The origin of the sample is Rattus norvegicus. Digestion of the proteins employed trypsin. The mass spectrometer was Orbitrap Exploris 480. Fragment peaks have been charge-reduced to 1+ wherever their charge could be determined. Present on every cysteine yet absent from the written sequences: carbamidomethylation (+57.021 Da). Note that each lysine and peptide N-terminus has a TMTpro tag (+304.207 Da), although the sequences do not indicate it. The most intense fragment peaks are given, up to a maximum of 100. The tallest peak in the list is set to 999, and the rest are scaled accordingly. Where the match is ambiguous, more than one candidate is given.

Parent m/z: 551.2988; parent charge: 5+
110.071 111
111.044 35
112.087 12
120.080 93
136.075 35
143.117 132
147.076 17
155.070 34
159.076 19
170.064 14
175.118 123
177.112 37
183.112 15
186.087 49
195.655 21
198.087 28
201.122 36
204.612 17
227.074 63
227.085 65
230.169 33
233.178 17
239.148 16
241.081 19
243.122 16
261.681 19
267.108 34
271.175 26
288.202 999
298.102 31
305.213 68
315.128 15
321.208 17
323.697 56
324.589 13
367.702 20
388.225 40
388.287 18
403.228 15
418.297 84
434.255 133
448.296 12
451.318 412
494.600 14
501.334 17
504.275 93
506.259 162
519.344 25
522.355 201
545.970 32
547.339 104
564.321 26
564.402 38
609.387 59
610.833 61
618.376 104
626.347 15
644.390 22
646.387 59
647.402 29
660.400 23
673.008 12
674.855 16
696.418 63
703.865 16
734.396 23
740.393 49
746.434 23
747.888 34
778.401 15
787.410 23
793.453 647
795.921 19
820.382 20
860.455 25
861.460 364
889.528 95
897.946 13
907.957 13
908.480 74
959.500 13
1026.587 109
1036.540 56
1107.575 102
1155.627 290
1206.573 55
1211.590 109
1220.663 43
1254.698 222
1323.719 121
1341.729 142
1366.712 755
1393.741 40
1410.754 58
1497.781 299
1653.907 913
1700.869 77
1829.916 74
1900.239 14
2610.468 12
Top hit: ITQIEHEVSSSGQEVQSSAK
Chance of being right: 99%
Other candidates: n/a
Mods: only the fixed ones
Chemical formula: C104[13C]14H196N28[15N]4O42
Precursor error: +1.5 ppm
Intensity explained: 28%
Backbone bonds with an ion: 14 of 19
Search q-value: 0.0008
Protein match: Keratin, type I cytoskeletal 9 (KRT9, P35527)
Position in protein: 349-368
Species: Homo sapiens
Observed mass: 2751.458 Da
Specificity: one end was not made by the enzyme
Residues the ladder does not order: I4-E5, S10-Q13, V15-Q16
Peak labels:
mz,ion
110.071,imm H
261.681,y2^2+
305.213,whole tag
315.128,int GQE
418.297,b1
451.318,y1
501.334,b2-18
519.344,b2
522.355,y2
609.387,y3
647.402,b3
696.418,y4
778.401,b12-17^2+
889.528,b5
1026.587,b6
1155.627,b7
1254.698,b8
1323.719,b9-18
1341.729,b9
1410.754,b10-18
1497.781,b11-18
1700.869,b13
1829.916,b14